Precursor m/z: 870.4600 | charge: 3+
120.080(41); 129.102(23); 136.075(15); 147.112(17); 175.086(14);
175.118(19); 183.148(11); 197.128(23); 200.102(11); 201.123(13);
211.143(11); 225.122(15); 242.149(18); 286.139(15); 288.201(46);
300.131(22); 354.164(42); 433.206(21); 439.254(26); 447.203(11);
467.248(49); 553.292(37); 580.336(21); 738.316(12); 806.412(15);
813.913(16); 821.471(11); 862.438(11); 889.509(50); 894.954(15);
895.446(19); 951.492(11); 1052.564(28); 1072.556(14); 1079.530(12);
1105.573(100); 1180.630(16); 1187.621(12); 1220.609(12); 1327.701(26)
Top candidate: [-17.0265]-QLEILQLAQAQGLDPPTHHFELK - 0.90
Modified residues: cyclisation to pyroglutamate on the N-terminus
Formula: C119H185N31O35
Calculated mass: 2608.3649 Da
Bonds covered: 9 of 22
Fragment annotation: 120.08: immonium F; 129.10: y1-H2O; 147.11: y1; 197.13: a2; 200.10: int(AQ); 225.12: b2; 242.15: int(LQ); 286.14: int(GLD); 354.16: b3; 439.25: a4; 467.25: b4; 553.29: y9^2; 580.34: b5; 821.47: b7; 894.95: y16^2; 951.49: y17^2; 1105.57: y9; 1220.61: y10

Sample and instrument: Source organism: Homo sapiens. The sample: run type: fraction series; strain: HEK293; material: cells; dose: 1 mg peptide; fraction: 02. Proteins were digested with trypsin. Precursors were fragmented using HCD.